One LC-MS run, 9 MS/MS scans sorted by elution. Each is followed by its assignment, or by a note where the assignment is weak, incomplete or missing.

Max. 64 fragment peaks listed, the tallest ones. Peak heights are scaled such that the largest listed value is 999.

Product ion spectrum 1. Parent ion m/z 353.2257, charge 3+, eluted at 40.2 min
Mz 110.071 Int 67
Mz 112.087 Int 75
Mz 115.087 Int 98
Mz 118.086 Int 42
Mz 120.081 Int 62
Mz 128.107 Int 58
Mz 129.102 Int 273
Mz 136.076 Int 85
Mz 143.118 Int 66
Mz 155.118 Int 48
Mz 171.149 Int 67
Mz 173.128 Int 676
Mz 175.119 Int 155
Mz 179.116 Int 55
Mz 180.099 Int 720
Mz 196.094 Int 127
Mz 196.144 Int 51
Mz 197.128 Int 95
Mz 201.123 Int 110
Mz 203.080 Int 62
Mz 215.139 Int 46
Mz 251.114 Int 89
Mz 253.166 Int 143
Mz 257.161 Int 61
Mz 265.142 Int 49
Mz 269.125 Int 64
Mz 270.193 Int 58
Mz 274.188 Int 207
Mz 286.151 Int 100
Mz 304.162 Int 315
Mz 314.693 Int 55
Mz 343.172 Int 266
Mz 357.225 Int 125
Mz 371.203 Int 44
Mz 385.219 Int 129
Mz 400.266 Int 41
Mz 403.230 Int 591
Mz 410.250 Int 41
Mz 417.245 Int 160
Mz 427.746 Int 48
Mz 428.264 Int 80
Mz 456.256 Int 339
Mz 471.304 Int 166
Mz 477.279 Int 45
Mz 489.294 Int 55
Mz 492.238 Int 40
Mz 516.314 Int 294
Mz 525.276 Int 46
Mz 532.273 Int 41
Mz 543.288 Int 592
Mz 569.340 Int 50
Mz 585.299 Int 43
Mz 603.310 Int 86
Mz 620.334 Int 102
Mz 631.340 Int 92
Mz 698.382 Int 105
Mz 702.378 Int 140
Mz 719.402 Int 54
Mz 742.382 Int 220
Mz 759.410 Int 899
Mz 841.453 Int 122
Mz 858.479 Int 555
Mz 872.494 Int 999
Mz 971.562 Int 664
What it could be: unknown
Several fragments fit a peptide of similar m/z: SLRADIERV [z=3] - y1 118.086, b2 201.123, y2 274.188, b3 357.225, y3 403.230, b4 428.264, y4 516.314, b5 543.288, y5 631.340, y6 702.378, y7 858.479, y8 971.562

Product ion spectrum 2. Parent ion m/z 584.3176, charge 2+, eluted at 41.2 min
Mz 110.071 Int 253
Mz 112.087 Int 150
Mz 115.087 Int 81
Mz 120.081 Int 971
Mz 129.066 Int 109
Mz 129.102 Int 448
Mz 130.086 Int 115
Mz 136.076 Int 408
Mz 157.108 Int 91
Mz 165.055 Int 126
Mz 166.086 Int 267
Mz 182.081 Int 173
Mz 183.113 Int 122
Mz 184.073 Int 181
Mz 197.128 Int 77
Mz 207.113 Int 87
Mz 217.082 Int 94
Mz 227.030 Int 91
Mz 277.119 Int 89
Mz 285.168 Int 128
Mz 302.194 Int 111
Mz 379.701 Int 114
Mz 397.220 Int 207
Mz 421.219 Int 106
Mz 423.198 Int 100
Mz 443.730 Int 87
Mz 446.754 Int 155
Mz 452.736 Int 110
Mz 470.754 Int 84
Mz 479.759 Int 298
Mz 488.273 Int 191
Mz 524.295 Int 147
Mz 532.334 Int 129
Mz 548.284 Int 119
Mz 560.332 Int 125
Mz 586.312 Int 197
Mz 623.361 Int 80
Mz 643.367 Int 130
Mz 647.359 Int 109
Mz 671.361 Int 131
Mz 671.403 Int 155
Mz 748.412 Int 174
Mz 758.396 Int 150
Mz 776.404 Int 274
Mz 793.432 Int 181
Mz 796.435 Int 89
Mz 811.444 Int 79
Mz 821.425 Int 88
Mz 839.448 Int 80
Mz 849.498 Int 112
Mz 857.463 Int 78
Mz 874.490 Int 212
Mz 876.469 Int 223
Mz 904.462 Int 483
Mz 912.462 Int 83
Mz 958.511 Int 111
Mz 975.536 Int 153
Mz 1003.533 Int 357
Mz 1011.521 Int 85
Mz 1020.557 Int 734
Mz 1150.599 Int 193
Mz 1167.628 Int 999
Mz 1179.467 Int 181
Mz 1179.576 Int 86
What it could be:
  RVYEIGRQF [0.95]
Modifications: none
Formula: C53H82N16O14
Precursor mass error: +0.9 ppm
Matched intensity: 28%
Organism: Homo sapiens
Labelled peaks:
y1 166.086
y7 912.462
y8 1011.521
b4 548.284
b7 874.490
y2-17 277.119
b7-17 857.463
precursor 1167.628
imm. R-17 112.087
imm. F 120.081
imm. Y 136.076
Likely interfering peptide: RQKFSEQVF [z=2] - b2 285.168, b4 560.332, b5 647.359, b6 776.404, b7 904.462, b8 1003.533

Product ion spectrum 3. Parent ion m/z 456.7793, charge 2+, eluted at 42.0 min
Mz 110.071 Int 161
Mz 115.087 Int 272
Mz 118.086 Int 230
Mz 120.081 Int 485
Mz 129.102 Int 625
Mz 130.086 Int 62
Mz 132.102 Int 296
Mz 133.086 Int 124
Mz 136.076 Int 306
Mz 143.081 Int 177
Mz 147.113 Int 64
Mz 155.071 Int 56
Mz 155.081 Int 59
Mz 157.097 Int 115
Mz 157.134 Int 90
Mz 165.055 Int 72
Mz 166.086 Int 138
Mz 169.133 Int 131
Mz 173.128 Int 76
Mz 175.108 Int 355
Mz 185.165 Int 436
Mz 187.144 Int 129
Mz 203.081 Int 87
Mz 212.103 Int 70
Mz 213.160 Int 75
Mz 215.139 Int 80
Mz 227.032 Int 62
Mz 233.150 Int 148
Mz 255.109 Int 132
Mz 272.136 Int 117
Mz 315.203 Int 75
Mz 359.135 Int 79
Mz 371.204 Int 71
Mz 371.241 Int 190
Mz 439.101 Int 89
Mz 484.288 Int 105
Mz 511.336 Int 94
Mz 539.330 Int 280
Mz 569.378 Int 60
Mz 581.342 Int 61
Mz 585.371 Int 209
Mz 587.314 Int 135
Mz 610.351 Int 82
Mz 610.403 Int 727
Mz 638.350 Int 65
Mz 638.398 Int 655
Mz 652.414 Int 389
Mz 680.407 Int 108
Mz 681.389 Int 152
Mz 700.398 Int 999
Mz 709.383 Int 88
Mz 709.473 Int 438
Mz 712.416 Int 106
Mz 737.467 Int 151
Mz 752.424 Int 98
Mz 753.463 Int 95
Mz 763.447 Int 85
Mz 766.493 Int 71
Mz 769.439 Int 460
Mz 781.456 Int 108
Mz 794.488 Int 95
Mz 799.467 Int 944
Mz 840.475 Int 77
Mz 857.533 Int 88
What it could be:
  IVDRPVTL [0.98]
Modifications: none
Formula: C41H73N11O12
Precursor mass error: +0.0 ppm
Matched intensity: 33%
Organism: Homo sapiens
Labelled peaks:
y1 132.102
y2 233.150
y5 585.371
y6 700.398
y7 799.467
b2 213.160
b4 484.288
b5 581.342
b6 680.407
b7 781.456
y2-18 215.139
b7-18 763.447
a2 185.165
a6 652.414
a7 753.463
VDR internal 371.204

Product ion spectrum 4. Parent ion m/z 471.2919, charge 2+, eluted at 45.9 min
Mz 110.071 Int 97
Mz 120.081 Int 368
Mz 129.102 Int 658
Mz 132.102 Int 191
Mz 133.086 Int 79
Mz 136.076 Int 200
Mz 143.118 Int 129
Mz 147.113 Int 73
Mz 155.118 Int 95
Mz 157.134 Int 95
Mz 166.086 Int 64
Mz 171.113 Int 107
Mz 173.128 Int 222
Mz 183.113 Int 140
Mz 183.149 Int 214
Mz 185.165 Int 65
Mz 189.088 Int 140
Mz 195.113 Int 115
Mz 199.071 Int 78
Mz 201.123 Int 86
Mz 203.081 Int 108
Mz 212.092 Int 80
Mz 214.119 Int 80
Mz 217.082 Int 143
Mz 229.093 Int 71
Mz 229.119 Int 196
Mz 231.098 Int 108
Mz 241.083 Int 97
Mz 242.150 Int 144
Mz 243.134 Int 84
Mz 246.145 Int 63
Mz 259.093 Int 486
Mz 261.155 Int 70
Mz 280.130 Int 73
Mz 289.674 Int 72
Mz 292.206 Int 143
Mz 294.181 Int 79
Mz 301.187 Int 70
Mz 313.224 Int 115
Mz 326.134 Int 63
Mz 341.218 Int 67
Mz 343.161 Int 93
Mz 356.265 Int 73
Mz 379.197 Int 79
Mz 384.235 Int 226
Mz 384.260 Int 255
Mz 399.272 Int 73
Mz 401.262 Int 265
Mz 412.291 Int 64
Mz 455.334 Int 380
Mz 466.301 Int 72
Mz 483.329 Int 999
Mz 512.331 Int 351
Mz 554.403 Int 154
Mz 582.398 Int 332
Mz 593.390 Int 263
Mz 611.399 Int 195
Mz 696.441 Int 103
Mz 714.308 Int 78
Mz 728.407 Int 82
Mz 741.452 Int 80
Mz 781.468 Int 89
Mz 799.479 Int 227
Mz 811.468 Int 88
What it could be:
  KLAAVVNNL [0.98]
Modifications: none
Formula: C42H76N12O12
Precursor mass error: -1.4 ppm
Matched intensity: 32%
Organism: Homo sapiens
Labelled peaks:
y1 132.102
y2 246.145
b3 313.224
b4 384.260
b5 483.329
b6 582.398
b7 696.441
y2-17 229.119
y3-17 343.161
b5-17 466.301
a4 356.265
a5 455.334
a6 554.403
AAV internal 242.150
AAVV internal 341.218

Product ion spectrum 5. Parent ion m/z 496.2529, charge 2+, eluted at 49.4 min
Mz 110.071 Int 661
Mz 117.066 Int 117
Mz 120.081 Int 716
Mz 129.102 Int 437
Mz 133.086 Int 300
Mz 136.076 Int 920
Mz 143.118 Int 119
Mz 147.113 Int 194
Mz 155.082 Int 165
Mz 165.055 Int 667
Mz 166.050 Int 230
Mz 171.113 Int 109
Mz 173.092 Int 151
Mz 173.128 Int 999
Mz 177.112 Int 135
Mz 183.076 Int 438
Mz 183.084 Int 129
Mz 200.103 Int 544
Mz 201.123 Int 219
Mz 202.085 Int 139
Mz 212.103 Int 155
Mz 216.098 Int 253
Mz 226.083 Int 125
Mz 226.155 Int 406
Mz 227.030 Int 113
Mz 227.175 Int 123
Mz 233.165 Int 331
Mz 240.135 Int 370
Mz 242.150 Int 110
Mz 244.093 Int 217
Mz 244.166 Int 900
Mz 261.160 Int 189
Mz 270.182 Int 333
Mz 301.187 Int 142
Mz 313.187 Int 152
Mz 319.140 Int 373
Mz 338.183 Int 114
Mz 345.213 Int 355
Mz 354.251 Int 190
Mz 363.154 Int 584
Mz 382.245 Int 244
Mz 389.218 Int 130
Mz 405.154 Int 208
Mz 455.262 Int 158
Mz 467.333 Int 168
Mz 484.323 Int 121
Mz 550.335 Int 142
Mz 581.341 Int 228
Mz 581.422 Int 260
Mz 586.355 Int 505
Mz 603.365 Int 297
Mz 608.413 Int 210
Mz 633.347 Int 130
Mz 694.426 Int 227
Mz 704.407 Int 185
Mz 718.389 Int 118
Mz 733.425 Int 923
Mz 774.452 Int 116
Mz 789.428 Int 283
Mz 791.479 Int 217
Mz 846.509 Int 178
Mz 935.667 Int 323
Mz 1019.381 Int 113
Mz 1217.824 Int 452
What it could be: not identified

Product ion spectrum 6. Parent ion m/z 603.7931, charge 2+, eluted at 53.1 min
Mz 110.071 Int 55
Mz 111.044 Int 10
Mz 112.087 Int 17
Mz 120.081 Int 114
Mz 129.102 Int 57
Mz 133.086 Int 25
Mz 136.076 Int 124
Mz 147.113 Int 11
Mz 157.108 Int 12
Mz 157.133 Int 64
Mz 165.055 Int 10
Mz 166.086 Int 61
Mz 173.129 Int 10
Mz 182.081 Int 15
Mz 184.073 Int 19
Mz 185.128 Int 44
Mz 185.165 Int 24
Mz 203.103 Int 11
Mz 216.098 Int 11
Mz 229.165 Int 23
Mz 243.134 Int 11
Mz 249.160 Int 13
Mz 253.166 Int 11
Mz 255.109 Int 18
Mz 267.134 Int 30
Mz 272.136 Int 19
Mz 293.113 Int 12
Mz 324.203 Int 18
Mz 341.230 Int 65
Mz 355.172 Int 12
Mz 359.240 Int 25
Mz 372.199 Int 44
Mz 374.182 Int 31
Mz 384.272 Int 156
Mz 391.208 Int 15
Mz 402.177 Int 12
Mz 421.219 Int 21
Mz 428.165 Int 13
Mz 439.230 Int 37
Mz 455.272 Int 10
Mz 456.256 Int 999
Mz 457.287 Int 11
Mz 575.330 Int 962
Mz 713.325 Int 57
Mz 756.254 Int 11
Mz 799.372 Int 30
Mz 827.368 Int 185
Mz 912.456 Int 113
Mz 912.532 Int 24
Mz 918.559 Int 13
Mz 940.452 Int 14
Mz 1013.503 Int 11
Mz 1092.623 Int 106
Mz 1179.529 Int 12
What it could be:
  YTRYENITF [0.85]
Modifications: none
Formula: C56H79N13O17
Precursor mass error: -0.0 ppm
Matched intensity: 20%
Organism: Homo sapiens
Labelled peaks:
y1 166.086
y2 267.134
b3 421.219
b5 713.325
b6 827.368
b7 940.452
a6 799.372
a7 912.456
imm. R-17 112.087
imm. F 120.081
imm. Y 136.076

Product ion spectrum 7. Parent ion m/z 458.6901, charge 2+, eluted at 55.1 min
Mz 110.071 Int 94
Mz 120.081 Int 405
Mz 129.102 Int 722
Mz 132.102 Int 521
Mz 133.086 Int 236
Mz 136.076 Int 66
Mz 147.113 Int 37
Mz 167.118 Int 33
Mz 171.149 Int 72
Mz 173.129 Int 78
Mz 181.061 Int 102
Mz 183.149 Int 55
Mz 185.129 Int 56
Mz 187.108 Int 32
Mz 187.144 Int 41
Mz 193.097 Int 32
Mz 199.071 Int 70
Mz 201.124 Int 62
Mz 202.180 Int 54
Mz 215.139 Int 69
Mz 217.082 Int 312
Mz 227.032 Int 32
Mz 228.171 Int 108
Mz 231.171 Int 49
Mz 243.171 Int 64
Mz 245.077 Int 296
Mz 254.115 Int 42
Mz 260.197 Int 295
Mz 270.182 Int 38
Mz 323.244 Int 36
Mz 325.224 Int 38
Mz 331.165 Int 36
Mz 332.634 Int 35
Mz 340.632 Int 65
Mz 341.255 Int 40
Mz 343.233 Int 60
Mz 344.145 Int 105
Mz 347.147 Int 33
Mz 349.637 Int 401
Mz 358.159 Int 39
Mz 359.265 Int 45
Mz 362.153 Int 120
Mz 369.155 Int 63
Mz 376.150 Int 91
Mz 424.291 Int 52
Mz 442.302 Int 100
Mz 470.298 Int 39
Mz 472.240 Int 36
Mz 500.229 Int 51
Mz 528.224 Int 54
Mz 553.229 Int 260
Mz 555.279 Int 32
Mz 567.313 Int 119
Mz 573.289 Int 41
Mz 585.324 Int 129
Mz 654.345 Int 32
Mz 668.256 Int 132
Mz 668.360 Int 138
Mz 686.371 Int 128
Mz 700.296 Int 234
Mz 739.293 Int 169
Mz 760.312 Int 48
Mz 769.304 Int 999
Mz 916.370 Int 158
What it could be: unknown

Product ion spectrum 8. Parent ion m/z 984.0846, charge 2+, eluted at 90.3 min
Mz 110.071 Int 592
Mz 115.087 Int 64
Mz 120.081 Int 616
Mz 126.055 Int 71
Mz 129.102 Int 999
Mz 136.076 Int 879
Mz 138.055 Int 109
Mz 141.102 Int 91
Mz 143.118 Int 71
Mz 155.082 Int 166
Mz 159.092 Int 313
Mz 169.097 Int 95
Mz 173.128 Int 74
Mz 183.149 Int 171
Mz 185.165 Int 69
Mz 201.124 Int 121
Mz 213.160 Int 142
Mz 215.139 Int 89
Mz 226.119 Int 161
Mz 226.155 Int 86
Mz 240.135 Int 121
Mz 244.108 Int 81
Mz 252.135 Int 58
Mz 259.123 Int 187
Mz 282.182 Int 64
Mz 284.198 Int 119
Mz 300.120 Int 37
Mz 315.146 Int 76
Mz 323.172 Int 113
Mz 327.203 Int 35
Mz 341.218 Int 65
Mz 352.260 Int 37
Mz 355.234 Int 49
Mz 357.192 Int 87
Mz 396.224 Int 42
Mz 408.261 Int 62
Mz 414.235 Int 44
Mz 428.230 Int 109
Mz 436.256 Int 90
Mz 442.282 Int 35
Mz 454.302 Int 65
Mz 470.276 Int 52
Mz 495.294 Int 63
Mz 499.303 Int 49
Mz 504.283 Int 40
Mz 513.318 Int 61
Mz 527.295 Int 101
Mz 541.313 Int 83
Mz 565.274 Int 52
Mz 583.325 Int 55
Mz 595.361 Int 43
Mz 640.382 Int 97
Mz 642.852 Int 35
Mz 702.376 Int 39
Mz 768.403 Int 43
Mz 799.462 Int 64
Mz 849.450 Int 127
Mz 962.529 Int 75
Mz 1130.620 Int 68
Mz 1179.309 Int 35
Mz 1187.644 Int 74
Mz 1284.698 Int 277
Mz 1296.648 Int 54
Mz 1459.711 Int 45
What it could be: unidentified

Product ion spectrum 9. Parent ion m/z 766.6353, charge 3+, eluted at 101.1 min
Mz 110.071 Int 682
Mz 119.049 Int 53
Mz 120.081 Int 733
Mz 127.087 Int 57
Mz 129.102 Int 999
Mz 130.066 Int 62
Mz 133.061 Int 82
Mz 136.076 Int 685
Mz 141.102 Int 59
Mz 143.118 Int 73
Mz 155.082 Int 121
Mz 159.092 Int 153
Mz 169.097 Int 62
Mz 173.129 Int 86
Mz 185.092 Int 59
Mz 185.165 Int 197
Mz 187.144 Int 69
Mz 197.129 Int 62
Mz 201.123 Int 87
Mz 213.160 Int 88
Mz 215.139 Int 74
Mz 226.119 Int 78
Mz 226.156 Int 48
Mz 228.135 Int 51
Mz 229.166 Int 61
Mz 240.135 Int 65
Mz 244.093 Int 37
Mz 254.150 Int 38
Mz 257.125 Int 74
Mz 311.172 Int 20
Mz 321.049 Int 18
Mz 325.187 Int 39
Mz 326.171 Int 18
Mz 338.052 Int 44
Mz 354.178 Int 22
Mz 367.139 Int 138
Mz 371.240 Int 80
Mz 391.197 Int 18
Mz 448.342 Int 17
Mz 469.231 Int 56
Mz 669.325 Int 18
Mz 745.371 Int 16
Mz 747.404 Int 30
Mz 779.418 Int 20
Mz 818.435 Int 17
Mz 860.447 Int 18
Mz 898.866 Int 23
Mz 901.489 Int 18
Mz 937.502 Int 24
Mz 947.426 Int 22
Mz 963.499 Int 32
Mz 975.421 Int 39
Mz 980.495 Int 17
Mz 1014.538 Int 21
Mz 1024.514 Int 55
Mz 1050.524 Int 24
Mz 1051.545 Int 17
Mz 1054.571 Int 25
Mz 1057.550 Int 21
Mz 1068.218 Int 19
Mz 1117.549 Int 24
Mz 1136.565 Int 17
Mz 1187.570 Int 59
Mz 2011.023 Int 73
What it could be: none found

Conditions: Sample origin: Homo sapiens. Undigested sample; no protease applied. Instrument of acquisition: orbitrap.